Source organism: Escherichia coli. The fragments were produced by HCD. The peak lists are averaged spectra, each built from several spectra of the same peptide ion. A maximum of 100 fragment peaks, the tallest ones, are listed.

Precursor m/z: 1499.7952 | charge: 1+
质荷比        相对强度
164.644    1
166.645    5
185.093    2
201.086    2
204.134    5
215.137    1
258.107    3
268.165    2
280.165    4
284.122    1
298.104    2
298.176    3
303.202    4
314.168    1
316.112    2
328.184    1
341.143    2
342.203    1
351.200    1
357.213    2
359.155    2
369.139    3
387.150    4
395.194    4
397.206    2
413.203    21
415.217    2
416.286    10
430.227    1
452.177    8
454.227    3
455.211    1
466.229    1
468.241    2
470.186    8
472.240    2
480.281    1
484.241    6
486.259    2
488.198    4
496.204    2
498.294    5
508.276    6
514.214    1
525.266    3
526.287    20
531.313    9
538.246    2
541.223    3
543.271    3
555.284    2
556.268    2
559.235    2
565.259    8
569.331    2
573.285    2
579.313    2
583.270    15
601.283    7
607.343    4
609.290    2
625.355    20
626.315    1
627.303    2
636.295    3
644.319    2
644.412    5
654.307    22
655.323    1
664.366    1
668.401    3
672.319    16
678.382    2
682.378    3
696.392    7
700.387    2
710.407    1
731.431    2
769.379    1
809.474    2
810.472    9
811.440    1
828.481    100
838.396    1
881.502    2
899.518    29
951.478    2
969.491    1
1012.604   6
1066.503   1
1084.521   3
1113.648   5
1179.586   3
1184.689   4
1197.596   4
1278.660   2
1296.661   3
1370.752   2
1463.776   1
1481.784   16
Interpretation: EGEATLAPSLDLVGK
ID confidence: 0.99
Elemental formula: C65H110N16O24
Monoisotopic mass: 1498.7879 Da
Explained intensity: 70%
Stretches of unproven order: G2-E3, S9-L10, G14-K15
Peak assignments:
* 204.134 = y2
* 303.202 = y3
* 416.286 = y4
* 531.313 = y5
* 731.431 = y7
* 828.481 = y8
* 899.518 = y9
* 1012.604 = y10
* 1113.648 = y11
* 1184.689 = y12
* 1370.752 = y14
* 316.112 = b3
* 387.150 = b4
* 488.198 = b5
* 601.283 = b6
* 672.319 = b7
* 769.379 = b8
* 969.491 = b10
* 1084.521 = b11
* 1197.596 = b12
* 1296.661 = b13
* 810.472 = y8-H2O
* 881.502 = y9-H2O
* 654.307 = b7-H2O
* 838.396 = b9-H2O
* 951.478 = b10-H2O
* 1066.503 = b11-H2O
* 1179.586 = b12-H2O
* 1278.660 = b13-H2O
* 359.155 = a4
* 573.285 = a6
* 644.319 = a7
* 1481.784 = prec-H2O
* 185.093 = int(PS)
* 201.086 = int(EA)
* 215.137 = int(TL)
* 258.107 = int(GEA)
* 280.165 = int(PSL-H2O)
* 298.176 = int(PSL)
* 328.184 = int(DLV)
* 342.203 = int(LDL)
* 357.213 = int(ATLA)
* 413.203 = int(PSLD)
* 415.217 = int(EATL)
* 526.287 = int(PSLDL)
* 625.355 = int(PSLDLV)